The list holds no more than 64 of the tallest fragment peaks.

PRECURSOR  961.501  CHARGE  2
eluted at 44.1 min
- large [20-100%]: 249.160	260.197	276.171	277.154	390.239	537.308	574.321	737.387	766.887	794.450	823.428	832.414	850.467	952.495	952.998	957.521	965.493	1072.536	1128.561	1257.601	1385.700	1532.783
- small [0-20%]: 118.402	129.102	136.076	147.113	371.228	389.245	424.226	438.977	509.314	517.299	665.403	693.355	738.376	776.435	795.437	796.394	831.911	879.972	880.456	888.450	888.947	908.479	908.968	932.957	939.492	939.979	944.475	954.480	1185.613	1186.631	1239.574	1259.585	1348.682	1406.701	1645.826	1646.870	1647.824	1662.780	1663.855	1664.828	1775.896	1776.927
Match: YILFKEYDLYGQELK
Probability: 99%
Other candidates: nothing close
Modified residues: none; Intensity explained: 87%; Bonds covered: 14 of 14; Residues the ladder does not order: none
Peak annotations: 129.10 [y1-H2O], 136.08 [immonium Y], 147.11 [y1], 249.16 [a2], 260.20 [y2], 276.17 [internal-FK], 277.15 [b2], 371.23 [y3-H2O], 389.25 [y3], 390.24 [b3], 509.31 [a4], 517.30 [y4], 537.31 [b4], 574.32 [y5], 665.40 [b5], 693.36 [y11++], 737.39 [y6], 766.89 [y12++], 776.44 [b6-H2O], 794.45 [b6], 823.43 [y13++], 831.91 [b13++], 832.41 [b13++ M+1], 850.47 [y7], 879.97 [y14++], 888.45 [b14++], 888.95 [b14++ M+1], 939.49 [b7-H2O], 952.50 [precursor-H2O++], 953.00 [precursor-NH3++], 957.52 [b7], 965.49 [y8], 1072.54 [b8], 1128.56 [y9], 1185.61 [b9], 1257.60 [y10], 1348.68 [b10], 1385.70 [y11], 1532.78 [y12], 1775.90 [b14]

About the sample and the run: Fragmentation mode: HCD. The peptides are synthetic standards.